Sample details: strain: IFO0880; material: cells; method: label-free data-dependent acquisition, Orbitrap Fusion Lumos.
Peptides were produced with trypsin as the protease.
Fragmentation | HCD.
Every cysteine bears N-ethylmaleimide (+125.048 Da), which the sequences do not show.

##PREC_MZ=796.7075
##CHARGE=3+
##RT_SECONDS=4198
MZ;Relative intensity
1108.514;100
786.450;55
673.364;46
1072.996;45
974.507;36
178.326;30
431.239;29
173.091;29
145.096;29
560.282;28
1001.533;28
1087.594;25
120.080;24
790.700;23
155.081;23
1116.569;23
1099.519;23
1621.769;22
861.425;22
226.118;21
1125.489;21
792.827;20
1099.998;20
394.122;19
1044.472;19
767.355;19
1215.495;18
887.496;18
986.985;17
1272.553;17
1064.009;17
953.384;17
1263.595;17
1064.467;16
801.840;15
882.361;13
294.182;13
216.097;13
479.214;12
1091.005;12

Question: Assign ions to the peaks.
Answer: 120.080 [imm(F)] | 145.096 [a2] | 155.081 [b2-H2O] | 173.091 [b2] | 216.097 [internal-NT] | 226.118 [b3-H2O] | 294.182 [y2] | 431.239 [y3] | 560.282 [y4] | 673.364 [y5] | 767.355 [b8] | 786.450 [y6] | 790.700 [prec-H2O³⁺] | 792.827 [b16-H2O²⁺] | 801.840 [b16²⁺] | 887.496 [y7] | 986.985 [y17²⁺] | 1001.533 [y8] | 1044.472 [y18²⁺] | 1064.009 [y19-H2O²⁺] | 1064.467 [y19-NH3²⁺] | 1072.996 [y19²⁺] | 1099.519 [y20-H2O²⁺] | 1099.998 [y20-NH3²⁺] | 1108.514 [y20²⁺] | 1116.569 [y9] | 1125.489 [b12] | 1272.553 [b13] | 1621.769 [y14]

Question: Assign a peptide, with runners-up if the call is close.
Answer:
1. ATAGDTHLGGEDFDNTLLEHFK: 99%